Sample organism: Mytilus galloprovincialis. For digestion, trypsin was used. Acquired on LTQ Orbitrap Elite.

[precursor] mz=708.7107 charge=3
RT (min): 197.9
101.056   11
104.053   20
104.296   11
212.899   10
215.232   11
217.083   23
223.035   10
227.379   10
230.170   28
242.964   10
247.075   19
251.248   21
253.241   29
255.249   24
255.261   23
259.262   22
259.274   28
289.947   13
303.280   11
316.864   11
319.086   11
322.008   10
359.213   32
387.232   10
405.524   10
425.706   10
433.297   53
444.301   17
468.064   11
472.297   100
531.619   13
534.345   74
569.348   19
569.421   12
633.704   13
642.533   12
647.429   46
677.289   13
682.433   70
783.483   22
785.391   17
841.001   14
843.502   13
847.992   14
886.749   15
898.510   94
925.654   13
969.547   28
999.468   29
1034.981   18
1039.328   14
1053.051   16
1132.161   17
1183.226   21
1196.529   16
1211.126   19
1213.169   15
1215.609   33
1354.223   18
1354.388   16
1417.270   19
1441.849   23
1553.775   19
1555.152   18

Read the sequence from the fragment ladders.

Precursor neutral mass is 2123.110 Da (m/z 708.7107, charge state 3+).

y fragments, read from the C-terminus, starting with one water and one proton (19.018):
y2 433.297: +414.279 = possibly G + K(+229.16) (order not shown)
y3 534.345: +101.048 = T
y4 647.429: +113.084 = L/I
Mass difference, last y ion to MH+: 1476.69 = a stretch of undetermined residues

Take a proton (1.007) as the start and read the b series from the N-terminus:
b1 359.213: +358.206 = E with the terminal +229.16
b2 472.297: +113.084 = L/I
b3 569.348: +97.051 = P
b4 682.433: +113.085 = L/I
b5 783.483: +101.050 = T
b6 898.510: +115.027 = D
b7 969.547: +71.037 = A
b9 1215.609: +246.062 = possibly D + M (order not shown)

Given the precursor mass, the b ion at 1215.609 and the y ion at 647.429 break bonds that are 262.09 apart: possibly D + F, or M + M (order not shown)

That gives (tmt)-ELPLTDA(246.062 Da)(262.09 Da)LT(414.279 Da); these steps do not settle the rest. Mass does not tell L from I, so L stands for either.

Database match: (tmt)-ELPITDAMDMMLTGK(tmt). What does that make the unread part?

The gap of 246.062 is MD, calculated 246.067.
The gap of 262.09 is MM, calculated 262.081.
The gap of 414.279 is GK(tmt), calculated 414.279.
Calculated mass 2123.108 Da; observed 2123.110 Da.

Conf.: 0.99
Explained peaks: immonium M (104.053) | internal TD (217.083) | intact tag (230.170) | internal MD (247.075) | b(1) (359.213) | y(2) (433.297) | a(2) (444.301) | b(2) (472.297) | y(3) (534.345) | b(3) (569.348) | y(4) (647.429) | b(4) (682.433) | b(5) (783.483) | b(6) (898.510) | b(7) (969.547) | b(9) (1215.609)